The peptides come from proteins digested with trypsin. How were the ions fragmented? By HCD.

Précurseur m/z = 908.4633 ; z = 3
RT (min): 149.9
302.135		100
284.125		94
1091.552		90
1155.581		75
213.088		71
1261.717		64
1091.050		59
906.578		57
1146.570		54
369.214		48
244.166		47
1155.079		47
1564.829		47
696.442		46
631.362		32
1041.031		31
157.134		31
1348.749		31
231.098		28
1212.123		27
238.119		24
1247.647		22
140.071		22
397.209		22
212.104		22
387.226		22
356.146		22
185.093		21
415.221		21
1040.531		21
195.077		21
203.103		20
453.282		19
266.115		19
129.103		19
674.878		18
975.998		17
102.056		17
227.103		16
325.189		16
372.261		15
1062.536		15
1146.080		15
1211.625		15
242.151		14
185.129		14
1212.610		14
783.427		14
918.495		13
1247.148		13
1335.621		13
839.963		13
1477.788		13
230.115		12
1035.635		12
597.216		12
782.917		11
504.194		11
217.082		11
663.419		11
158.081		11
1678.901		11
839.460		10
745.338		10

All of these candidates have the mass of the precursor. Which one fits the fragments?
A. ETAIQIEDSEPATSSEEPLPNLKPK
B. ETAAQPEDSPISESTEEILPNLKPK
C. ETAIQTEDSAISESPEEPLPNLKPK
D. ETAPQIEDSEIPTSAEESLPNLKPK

Candidate C: ETAIQTEDSAISESPEEPLPNLKPK. Matched b and y ions by option: 12 for A, 7 for B, 22 for C and 7 for D.

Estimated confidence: 0.99
Fragment assignments: 102.06 -> a1 | 129.10 -> y1-H2O | 157.13 -> internal-AI-CO | 185.09 -> internal-SP | 185.13 -> internal-AI | 203.10 -> a2 | 212.10 -> internal-PN | 213.09 -> b2-H2O | 217.08 -> internal-SE | 227.10 -> internal-PE | 230.12 -> internal-QT | 231.10 -> b2 | 242.15 -> internal-IQ | 244.17 -> y2 | 284.13 -> b3-H2O | 302.14 -> b3 | 325.19 -> internal-LPN | 356.15 -> internal-PEE | 372.26 -> y3 | 387.23 -> a4 | 397.21 -> b4-H2O | 415.22 -> b4 | 453.28 -> internal-PNLK | 631.36 -> y11^2 | 663.42 -> internal-PLPNLK | 674.88 -> y12^2 | 696.44 -> y6 | 782.92 -> y14^2 | 839.46 -> y15^2 | 839.96 -> y15^2 13C | 906.58 -> y8 | 918.50 -> y17^2 | 976.00 -> y18^2 | 1040.53 -> y19^2 | 1041.03 -> y19^2 13C | 1091.05 -> y20^2 | 1091.55 -> y20^2 13C | 1146.08 -> y21-H2O^2 | 1146.57 -> y21-NH3^2 | 1155.08 -> y21^2 | 1155.58 -> y21^2 13C | 1211.63 -> y22^2 | 1212.12 -> y22^2 13C | 1247.15 -> y23^2 | 1247.65 -> y23^2 13C | 1261.72 -> y11 | 1348.75 -> y12 | 1477.79 -> y13 | 1564.83 -> y14